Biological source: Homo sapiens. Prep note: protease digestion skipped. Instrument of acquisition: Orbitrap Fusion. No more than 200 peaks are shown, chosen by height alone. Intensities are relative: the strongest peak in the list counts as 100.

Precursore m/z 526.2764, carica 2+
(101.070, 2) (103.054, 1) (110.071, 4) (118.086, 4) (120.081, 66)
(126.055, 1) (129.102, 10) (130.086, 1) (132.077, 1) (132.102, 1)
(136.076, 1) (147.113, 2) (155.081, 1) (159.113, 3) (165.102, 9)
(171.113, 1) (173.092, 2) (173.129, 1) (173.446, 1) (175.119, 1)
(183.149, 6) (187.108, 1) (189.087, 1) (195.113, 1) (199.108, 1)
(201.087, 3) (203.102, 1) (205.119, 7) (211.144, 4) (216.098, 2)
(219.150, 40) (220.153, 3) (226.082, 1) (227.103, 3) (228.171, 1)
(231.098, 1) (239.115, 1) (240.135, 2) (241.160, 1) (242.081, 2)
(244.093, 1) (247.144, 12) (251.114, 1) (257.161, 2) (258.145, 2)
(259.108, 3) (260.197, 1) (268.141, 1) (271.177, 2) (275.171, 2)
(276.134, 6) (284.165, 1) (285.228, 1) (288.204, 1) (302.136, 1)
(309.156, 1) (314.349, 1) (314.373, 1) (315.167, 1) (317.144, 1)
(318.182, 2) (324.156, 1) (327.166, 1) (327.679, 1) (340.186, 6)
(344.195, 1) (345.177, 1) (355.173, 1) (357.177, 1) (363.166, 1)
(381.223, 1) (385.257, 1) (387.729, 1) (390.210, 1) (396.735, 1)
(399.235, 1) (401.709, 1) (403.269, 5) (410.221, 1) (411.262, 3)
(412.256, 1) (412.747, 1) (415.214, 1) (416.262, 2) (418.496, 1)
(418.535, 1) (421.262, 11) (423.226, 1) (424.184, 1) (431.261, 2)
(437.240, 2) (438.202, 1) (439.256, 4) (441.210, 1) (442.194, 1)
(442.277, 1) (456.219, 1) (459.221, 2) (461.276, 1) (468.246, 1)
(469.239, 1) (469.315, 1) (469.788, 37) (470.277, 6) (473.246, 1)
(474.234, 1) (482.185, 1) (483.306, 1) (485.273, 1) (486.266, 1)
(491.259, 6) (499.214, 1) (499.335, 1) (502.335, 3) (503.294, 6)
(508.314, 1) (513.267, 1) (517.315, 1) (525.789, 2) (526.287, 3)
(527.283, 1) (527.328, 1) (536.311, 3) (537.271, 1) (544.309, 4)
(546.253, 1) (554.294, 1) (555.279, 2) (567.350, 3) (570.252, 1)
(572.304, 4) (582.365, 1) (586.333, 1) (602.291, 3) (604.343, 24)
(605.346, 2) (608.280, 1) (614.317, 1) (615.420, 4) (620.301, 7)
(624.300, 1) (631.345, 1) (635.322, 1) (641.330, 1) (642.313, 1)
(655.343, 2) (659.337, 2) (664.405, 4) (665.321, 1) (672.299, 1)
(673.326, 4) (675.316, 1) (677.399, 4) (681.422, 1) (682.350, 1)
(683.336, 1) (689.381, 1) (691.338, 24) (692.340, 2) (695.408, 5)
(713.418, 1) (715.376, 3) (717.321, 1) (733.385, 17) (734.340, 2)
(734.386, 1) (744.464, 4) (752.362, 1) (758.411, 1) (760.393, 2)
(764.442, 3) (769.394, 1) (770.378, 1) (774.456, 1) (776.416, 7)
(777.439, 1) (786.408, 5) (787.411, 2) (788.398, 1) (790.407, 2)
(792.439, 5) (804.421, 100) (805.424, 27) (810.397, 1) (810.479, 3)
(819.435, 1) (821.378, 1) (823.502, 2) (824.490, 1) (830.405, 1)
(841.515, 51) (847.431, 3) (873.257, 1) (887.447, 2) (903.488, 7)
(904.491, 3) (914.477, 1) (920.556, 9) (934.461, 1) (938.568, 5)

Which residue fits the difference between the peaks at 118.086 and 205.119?
The match is serine (S): gap 87.033, residue mass 87.032.

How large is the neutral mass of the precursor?
First m/z − 1.00728, then × 2: 1050.538 Da.

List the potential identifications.
FQSKENLSV
How sure: 99%

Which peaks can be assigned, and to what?
| m/z | ion |
|---|---|
| 118.086 | y1 |
| 205.119 | y2 |
| 689.381 | y6 |
| 776.416 | y7 |
| 276.134 | b2 |
| 363.166 | b3 |
| 491.259 | b4 |
| 620.301 | b5 |
| 734.340 | b6 |
| 847.431 | b7 |
| 934.461 | b8 |
| 187.108 | y2-H2O |
| 415.214 | y4-NH3 |
| 758.411 | y7-H2O |
| 887.447 | y8-NH3 |
| 259.108 | b2-NH3 |
| 473.246 | b4-H2O |
| 474.234 | b4-NH3 |
| 602.291 | b5-H2O |
| 717.321 | b6-NH3 |
| 830.405 | b7-NH3 |
| 459.221 | b8-NH3(2+) |
| 819.435 | a7 |
| 101.070 | Q immonium |
| 120.081 | F immonium |
Probably co-isolated: FVAETSQRI/2 at m/z 525.78, with y1 132.102, b2 247.144, y2 288.204, b3 318.182, y3 416.262, y4 503.294, y5 604.343, y6 733.385, y7 804.421, y8 903.488